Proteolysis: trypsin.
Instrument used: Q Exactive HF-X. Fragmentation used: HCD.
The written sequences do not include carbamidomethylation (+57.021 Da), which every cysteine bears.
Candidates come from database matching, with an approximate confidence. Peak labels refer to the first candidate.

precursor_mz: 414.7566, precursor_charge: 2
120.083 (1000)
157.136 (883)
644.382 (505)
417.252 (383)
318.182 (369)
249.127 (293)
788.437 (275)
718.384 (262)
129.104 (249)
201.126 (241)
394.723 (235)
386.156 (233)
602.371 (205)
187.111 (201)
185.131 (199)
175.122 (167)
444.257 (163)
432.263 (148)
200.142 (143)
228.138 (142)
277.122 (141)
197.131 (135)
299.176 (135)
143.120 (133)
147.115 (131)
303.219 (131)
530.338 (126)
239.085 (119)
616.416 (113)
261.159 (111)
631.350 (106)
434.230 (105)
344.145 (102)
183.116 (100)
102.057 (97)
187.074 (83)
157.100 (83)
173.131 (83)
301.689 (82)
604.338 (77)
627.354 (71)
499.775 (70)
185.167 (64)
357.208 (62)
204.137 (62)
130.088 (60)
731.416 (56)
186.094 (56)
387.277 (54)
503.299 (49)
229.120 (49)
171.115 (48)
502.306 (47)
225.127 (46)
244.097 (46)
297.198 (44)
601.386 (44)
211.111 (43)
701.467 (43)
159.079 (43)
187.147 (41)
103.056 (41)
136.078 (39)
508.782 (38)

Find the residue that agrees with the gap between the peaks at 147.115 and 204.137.
Subtraction gives 57.022, which matches the residue mass of glycine (G) (57.021).

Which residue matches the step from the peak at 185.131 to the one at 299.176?
The two peaks differ by 114.045; this matches asparagine (N), residue mass 114.043.

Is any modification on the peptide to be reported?
No, there is none to report.

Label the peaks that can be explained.
y1 +K 147.115
y2 +G 204.137
y3 +G 261.159
y4 +G 318.182
y5 +V 417.252
y6 +I 530.338
y7 +N 644.382
b2 +AI 185.131
b3 +N 299.176
y1-H2O 129.104
y1-NH3 130.088
y2-NH3 187.111
y7-NH3 627.354
a2 157.136

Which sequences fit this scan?
AINIVGGGK [confident, 99%]